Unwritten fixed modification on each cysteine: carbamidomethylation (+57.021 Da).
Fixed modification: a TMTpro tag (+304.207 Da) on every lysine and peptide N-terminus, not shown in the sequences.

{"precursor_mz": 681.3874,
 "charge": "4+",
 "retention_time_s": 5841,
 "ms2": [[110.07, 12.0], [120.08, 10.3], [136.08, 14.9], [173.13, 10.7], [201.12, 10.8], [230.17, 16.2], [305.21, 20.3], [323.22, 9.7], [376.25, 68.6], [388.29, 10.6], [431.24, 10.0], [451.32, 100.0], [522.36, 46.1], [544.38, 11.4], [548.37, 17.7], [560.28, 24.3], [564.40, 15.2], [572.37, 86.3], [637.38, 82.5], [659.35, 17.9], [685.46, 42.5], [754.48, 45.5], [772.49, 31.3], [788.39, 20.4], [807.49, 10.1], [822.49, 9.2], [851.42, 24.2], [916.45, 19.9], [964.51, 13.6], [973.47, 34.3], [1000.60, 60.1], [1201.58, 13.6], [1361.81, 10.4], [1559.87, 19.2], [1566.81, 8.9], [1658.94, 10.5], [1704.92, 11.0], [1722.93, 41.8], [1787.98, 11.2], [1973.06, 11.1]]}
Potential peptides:
* APVLSIDPPVHEVEQGIDAK: 99%
Modifications: only the fixed ones
Precursor error: +0.2 ppm
Explained intensity: 76%
Protein: Enhancer of mRNA-decapping protein 3 (Edc3, Q8K2D3)
Position in protein: 437-456
Neutral mass: 2721.520 Da
Order not fixed by the main ion series: P2-V3, I6-D7, P8-E12
Matched peaks: {"y1": 451.32, "y2": 522.36, "y3": 637.38, "y5": 807.49, "y13": 1722.93, "b1": 376.25, "b3": 572.37, "b4": 685.46, "b5": 772.49, "b7": 1000.60, "b12": 1559.87, "b13": 1658.94, "b14": 1787.98, "b16": 1973.06, "y13-18": 1704.92, "b5-18": 754.48, "a3": 544.38, "internal LS-28": 173.13, "internal LS": 201.12, "internal PPVH": 431.24, "internal PPVHE": 560.28, "internal PPVHEV": 659.35, "H immonium": 110.07, "whole tag": 305.21}

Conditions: The sample under study is from Mus musculus. Sample conditions: material: chondrocytes; extract: total protein (unenriched); fraction: 01. Proteins were subjected to digestion with trypsin. Mass spectrometer used: Orbitrap Fusion Lumos.